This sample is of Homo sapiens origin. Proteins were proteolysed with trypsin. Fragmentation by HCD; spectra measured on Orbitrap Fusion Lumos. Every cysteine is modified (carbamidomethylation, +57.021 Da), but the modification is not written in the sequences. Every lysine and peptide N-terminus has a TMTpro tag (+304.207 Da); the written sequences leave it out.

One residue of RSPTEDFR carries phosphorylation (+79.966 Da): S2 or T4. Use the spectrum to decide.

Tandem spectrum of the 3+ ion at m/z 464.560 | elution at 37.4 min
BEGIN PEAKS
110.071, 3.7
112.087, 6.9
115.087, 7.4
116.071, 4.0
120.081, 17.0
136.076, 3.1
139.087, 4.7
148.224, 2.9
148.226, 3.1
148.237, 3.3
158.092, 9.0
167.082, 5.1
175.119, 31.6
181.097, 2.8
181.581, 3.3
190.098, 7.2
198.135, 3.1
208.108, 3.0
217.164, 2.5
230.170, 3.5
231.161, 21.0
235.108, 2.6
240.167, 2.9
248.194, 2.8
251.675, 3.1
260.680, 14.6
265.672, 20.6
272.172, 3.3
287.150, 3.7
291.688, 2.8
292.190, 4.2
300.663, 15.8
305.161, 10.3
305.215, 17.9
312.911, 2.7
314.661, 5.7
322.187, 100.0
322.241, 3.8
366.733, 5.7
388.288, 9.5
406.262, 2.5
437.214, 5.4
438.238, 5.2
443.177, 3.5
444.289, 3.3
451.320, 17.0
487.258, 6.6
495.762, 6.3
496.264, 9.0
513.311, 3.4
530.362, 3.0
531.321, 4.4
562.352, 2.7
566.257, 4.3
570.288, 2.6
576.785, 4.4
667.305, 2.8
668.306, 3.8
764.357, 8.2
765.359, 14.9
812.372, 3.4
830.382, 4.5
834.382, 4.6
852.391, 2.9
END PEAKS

The site of modification is S2; the peptide is RS(ph)PTEDFR. Evidence: b2++ at 314.661, y5 at 667.305 and y6 at 764.357. Fits S2. Does not fit T4.

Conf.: 99%
Fragment matches: 112.087: imm(R-NH3), 120.081: imm(F), 158.092: y1-NH3, 175.119: y1, 231.161: b1++, 265.672: b2-H3PO4++, 305.161: y2-NH3, 305.215: cleaved tag, 314.661: b2++, 322.187: y2, 437.214: y3, 443.177: internal PTED, 566.257: y4, 667.305: y5, 764.357: y6